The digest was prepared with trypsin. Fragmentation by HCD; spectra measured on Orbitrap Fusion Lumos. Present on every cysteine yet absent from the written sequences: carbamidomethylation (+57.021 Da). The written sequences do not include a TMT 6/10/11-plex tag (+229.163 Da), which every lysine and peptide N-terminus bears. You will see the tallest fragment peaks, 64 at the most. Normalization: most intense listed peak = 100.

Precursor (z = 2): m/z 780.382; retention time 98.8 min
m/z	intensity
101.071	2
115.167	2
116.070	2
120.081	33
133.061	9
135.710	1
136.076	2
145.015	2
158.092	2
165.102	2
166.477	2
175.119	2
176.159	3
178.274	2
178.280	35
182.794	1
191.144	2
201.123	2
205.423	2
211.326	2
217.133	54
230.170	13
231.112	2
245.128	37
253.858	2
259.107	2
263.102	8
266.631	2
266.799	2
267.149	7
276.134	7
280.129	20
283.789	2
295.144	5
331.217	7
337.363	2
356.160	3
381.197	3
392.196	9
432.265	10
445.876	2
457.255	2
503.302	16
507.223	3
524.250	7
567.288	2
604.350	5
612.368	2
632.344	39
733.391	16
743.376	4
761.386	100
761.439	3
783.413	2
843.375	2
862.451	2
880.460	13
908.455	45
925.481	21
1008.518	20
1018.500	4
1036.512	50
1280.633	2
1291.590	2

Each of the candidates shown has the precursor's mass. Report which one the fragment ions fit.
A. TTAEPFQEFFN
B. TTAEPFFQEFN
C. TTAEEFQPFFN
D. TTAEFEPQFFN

Option C, TTAEEFQPFFN. b and y ions matched: 7 for A, 7 for B, 11 for C and 8 for D.

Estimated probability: 0.99
Fragment assignments: 101.07 -> immonium Q; 120.08 -> immonium F; 133.06 -> y1; 217.13 -> int PF-CO; 230.17 -> tag ion; 245.13 -> int PF; 263.10 -> y2-NH3; 267.15 -> int FF-CO; 276.13 -> int FQ; 280.13 -> y2; 295.14 -> int FF; 331.22 -> b1; 392.20 -> int PFF; 432.27 -> b2; 503.30 -> b3; 507.22 -> y4-NH3; 524.25 -> y4; 604.35 -> a4; 632.34 -> b4; 733.39 -> a5; 743.38 -> b5-H2O; 761.39 -> b5; 880.46 -> a6; 908.46 -> b6; 1008.52 -> a7; 1018.50 -> b7-H2O; 1036.51 -> b7; 1280.63 -> b9